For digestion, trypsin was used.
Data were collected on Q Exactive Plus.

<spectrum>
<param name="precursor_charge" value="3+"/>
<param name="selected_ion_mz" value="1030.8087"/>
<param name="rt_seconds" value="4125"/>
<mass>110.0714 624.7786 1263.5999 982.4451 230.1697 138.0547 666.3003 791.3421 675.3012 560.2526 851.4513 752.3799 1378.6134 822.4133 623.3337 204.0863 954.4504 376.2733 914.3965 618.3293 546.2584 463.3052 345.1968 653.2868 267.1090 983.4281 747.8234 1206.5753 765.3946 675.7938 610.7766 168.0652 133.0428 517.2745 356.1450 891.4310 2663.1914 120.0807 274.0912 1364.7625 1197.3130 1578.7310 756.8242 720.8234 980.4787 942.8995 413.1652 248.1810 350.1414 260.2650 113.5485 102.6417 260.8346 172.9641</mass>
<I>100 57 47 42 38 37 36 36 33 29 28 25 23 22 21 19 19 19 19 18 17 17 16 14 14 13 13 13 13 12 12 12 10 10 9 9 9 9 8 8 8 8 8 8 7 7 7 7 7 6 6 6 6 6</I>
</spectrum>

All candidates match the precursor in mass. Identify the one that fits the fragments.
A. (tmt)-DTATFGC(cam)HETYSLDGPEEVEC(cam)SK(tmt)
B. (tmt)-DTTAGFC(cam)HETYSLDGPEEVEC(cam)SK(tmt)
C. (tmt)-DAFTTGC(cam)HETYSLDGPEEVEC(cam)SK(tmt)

It's A: (tmt)-DTATFGC(cam)HETYSLDGPEEVEC(cam)SK(tmt).

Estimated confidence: very high, 99%
Peaks accounted for: y1 +K(tmt) at 376.2733; y2 +S at 463.3052; y3 +C(cam) at 623.3337; y4 +E at 752.3799; y5 +V at 851.4513; y6 +E at 980.4787; y8 +PE at 1206.5753; y9 +G at 1263.5999; y10 +D at 1378.6134; y12 +SL at 1578.7310; b1 +(tmt)-D at 345.1968; b3 +TA at 517.2745; b4 +T at 618.3293; b5 +F at 765.3946; b6 +G at 822.4133; b7 +C(cam) at 982.4451; b8^2 +H at 560.2526; b9^2 +E at 624.7786; b10^2 +T at 675.3012; b11^2 +Y at 756.8242; b14^2 +SLD at 914.3965; b15^2 +G at 942.8995; y7-18^2 at 546.2584; b10-18^2 at 666.3003; b11-18^2 at 747.8234; b12-18^2 at 791.3421; a7 at 954.4504; internal HE at 267.1090; internal PEE at 356.1450; internal GPEE at 413.1652; immonium H at 110.0714; immonium F at 120.0807; immonium C(cam) at 133.0428; tag ion at 230.1697